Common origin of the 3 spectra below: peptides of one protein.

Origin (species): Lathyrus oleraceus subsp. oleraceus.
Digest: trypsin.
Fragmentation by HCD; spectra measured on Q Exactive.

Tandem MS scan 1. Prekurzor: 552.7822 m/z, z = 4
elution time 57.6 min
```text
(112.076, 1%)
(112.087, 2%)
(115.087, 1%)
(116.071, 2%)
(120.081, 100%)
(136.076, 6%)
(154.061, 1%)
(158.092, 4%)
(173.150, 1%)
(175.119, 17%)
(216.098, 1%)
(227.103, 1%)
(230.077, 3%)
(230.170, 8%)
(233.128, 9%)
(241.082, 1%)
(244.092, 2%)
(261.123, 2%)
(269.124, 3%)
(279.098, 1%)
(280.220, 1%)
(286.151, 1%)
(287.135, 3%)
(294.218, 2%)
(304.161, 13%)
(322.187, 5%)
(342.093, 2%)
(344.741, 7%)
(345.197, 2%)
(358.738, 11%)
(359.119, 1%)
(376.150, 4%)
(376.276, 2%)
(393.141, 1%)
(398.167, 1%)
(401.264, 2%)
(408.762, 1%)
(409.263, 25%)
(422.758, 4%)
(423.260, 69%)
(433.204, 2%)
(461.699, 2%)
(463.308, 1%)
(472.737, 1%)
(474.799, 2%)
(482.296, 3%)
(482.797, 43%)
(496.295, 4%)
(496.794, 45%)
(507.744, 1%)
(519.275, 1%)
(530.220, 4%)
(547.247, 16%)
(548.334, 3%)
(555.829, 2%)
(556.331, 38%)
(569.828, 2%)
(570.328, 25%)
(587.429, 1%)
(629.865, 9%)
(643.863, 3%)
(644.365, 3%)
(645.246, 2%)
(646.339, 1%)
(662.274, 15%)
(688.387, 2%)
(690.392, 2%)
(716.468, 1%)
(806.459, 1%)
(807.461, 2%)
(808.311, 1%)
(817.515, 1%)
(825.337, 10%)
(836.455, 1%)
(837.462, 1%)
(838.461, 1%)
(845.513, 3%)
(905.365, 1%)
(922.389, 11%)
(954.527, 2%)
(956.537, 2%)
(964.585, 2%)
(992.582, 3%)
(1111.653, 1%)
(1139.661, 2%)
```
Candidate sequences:
1. (tmt)-K(tmt)EEFFFPYDNEER [very strong]
Ion assignments: {"immonium F": 120.08, "b3^2": 423.26, "b4^2": 496.79, "b5^2": 570.33, "y1": 175.12, "y4": 547.25, "y5": 662.27, "y2": 304.16, "b2^2": 358.74, "y7": 922.39, "y6": 825.34, "internal PY-28": 233.13, "whole tag": 230.17, "immonium Y": 136.08, "y1-17": 158.09, "y4-17": 530.22, "internal PYD": 376.15, "b6^2 iso1": 644.37, "b3": 845.51, "internal DN": 230.08, "b6^2": 643.86, "y2-17": 287.14, "b4": 992.58, "y3": 433.20, "y5-17": 645.25, "b1^2": 294.22, "a4": 964.59, "immonium R-17": 112.09, "internal PY": 261.12, "internal NE": 244.09, "y7^2": 461.70, "b2": 716.47, "a3": 817.52, "internal NE-28": 216.10, "internal DNE": 359.12, "internal YDN": 393.14, "y6-17": 808.31, "y2-18": 286.15, "internal YD": 279.10, "b1": 587.43, "y7-17": 905.37}

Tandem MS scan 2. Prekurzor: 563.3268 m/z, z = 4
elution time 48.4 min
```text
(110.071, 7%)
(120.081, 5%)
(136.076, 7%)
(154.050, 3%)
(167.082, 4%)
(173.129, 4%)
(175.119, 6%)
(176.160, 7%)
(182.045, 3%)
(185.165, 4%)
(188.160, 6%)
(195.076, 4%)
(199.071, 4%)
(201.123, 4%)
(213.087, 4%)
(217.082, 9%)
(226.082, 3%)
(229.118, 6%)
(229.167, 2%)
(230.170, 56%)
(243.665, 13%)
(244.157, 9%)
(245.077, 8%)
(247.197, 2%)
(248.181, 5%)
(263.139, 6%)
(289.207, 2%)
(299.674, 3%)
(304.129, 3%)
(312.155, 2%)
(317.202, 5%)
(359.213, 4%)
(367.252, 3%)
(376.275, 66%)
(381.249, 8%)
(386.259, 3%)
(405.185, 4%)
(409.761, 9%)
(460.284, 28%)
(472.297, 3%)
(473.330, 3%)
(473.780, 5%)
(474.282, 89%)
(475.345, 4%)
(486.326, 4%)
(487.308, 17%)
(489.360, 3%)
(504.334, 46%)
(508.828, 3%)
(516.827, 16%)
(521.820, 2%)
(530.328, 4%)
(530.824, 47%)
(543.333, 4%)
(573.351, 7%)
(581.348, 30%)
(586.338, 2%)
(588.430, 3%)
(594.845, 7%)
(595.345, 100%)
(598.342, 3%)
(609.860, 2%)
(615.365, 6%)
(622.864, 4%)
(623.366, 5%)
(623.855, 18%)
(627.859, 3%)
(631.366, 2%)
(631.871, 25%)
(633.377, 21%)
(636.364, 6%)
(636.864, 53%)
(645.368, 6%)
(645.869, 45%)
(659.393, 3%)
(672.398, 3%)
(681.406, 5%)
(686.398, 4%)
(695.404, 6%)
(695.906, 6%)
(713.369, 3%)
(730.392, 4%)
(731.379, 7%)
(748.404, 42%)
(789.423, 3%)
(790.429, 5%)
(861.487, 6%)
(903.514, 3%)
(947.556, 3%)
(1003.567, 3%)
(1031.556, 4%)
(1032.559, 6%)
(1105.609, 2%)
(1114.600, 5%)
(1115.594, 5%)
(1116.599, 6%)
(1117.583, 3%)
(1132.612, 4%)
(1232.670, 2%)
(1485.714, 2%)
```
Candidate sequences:
1. (tmt)-SSK(tmt)GELETVLDEQK(tmt) [very strong]
Ion assignments: {"b7^2": 595.35, "b5^2": 474.28, "y1": 376.28, "whole tag": 230.17, "b8-18^2": 636.86, "b6^2": 530.82, "y2": 504.33, "b8^2": 645.87, "y4": 748.40, "y3": 633.38, "y2-17": 487.31, "b4^2": 409.76, "internal DE-28": 217.08, "y2-17^2": 244.16, "internal DE": 245.08, "b3^2": 381.25, "y4-17": 731.38, "y5": 861.49, "b9^2 iso1": 695.91, "b9^2": 695.40, "internal LD": 229.12, "y3-18": 615.37, "y13^3": 645.37, "b1": 317.20, "internal TV-28": 173.13, "internal TV": 201.12, "b9-18^2": 686.40, "y4-18": 730.39, "y2-18": 486.33, "b5": 947.56, "b6-18^2": 521.82, "a1": 289.21, "b7-18^2": 586.34}

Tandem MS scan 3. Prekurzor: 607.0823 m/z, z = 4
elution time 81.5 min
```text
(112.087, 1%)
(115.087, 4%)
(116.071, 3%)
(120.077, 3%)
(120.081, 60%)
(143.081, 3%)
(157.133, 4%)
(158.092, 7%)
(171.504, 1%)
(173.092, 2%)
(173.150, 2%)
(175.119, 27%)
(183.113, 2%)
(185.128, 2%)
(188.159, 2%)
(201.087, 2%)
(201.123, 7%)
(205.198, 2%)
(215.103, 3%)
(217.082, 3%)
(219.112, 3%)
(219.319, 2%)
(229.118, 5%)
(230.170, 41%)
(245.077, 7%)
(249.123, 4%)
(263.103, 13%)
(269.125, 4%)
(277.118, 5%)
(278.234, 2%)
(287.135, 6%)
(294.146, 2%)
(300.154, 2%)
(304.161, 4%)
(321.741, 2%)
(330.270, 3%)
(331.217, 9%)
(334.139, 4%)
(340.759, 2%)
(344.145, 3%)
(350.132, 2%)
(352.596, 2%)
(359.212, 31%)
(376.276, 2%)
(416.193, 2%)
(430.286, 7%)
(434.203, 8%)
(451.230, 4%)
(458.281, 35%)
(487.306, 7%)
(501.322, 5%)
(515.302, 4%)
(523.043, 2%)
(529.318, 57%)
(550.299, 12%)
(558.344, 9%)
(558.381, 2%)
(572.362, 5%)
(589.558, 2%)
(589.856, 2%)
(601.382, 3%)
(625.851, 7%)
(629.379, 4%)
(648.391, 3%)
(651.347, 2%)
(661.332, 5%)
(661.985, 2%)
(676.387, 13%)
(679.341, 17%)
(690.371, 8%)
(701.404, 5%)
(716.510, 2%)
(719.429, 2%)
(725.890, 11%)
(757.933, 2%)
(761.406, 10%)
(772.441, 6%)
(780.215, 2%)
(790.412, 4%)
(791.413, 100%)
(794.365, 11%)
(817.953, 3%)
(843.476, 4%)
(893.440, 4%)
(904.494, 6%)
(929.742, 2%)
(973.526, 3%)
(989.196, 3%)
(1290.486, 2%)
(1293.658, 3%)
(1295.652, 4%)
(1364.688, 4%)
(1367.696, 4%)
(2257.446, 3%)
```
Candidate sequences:
1. (tmt)-EVAFDIAAEK(tmt)VDEVFER [very strong]
Ion assignments: {"b5": 791.41, "immonium F": 120.08, "b3": 529.32, "whole tag": 230.17, "b2": 458.28, "b1": 359.21, "y1": 175.12, "y5": 679.34, "b4": 676.39, "internal FD": 263.10, "y4": 550.30, "y6": 794.37, "y10^2": 725.89, "y11^2": 761.41, "internal AEK(tmt)": 558.34, "a1": 331.22, "y3-17": 434.20, "y9^2": 690.37, "a2": 430.29, "y1-17": 158.09, "internal DI-28": 201.12, "y8^2": 625.85, "internal EK(tmt)": 487.31, "internal DE": 245.08, "y2-17": 287.14, "b6": 904.49, "internal K(tmt)VD": 572.36, "a3": 501.32, "internal DI": 229.12, "internal FE": 277.12, "y5-18": 661.33, "internal EK(tmt)VD": 701.40, "internal AAEK(tmt)": 629.38, "internal AFD": 334.14, "y2": 304.16, "y3": 451.23, "y7": 893.44, "internal FE-28": 249.12, "internal AA-28": 115.09, "internal IA-28": 157.13, "a4": 648.39, "internal AA": 143.08, "internal VDE": 344.15, "internal VD": 215.10, "internal DE-28": 217.08, "internal AF": 219.11, "y12^2": 817.95, "b10-18^2": 757.93, "internal IA": 185.13, "internal AE": 201.09, "internal DIA": 300.15, "internal AE-28": 173.09, "immonium R-17": 112.09}

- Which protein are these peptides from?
  p54 protein (p54, O49927, Pisum sativum).

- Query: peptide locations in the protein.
  SSKGELETVLDEQK (246-259), EVAFDIAAEKVDEVFER (445-461), KEEFFFPYDNEER (462-474).

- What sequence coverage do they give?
  The peptides include 44 of the 483 residues of the protein (9%).